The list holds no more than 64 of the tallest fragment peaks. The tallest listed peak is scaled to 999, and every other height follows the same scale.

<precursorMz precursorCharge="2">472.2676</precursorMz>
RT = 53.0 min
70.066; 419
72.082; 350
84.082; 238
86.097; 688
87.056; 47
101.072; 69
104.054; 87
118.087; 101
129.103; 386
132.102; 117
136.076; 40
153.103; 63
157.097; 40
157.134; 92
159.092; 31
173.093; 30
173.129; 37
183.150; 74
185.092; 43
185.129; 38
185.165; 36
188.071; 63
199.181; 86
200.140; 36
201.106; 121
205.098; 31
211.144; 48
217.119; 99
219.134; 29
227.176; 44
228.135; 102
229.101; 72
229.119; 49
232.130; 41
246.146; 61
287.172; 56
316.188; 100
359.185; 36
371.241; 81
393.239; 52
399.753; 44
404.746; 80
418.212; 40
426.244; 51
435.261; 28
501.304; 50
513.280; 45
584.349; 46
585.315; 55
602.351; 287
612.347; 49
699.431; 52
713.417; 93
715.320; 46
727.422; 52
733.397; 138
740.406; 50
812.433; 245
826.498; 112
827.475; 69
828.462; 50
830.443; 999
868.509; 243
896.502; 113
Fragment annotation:
| m/z | ion |
|---|---|
| 70.07 | immonium P |
| 84.08 | immonium K-17 |
| 86.10 | immonium L/I |
| 104.05 | immonium M |
| 132.10 | y_1 |
| 157.10 | internal-PS-28 |
| 183.15 | a_2 |
| 185.09 | internal-PS |
| 201.11 | internal-PM-28 |
| 211.14 | b_2 |
| 219.13 | y_2 |
| 229.10 | internal-PM |
| 287.17 | internal-TGK |
| 316.19 | y_3 |
| 418.21 | internal-MTGK |
| 501.30 | y_5 |
| 602.35 | y_6 |
| 733.40 | y_7 |
| 812.43 | b_8 |
| 830.44 | y_8 |
Top candidate: IPMTGKPSL [0.99]
Mods: none
Formula: C42H74N10O12S
Calculated monoisotopic mass: 942.5208 Da
Explained intensity: 54%
Protein: DNA-directed RNA polymerase I subunit RPA2 (POLR1B, Q9H9Y6)
Residues: 598-606
Species: Homo sapiens
Residues whose order the peaks leave open: G5-K6

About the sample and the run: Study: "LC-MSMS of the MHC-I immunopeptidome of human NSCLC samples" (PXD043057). Sample origin: Homo sapiens. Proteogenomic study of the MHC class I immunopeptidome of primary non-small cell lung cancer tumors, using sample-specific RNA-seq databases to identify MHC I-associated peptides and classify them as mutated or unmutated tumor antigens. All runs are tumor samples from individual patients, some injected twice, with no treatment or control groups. The analysis was done without digesting the sample with a protease. Instrument: orbitrap.